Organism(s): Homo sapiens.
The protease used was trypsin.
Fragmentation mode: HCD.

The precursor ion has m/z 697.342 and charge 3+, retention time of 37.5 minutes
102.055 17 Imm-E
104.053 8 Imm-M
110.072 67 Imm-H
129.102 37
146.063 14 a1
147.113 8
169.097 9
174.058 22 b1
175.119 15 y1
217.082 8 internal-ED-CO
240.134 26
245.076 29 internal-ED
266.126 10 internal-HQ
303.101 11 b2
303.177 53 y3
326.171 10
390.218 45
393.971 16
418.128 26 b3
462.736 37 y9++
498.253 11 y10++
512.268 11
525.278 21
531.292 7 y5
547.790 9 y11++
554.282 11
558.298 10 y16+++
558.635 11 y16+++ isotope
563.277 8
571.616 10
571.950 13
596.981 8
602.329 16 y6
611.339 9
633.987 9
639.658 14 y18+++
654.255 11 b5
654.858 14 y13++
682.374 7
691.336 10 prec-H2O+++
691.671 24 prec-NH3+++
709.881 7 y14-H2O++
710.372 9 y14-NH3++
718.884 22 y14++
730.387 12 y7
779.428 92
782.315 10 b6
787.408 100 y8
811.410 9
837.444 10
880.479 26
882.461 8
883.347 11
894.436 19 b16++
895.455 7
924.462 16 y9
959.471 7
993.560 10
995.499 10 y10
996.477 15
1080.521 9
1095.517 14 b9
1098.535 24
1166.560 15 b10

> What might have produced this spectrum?
[Acetyl]-MEDVHQTLVAHGQALDAGR (99%)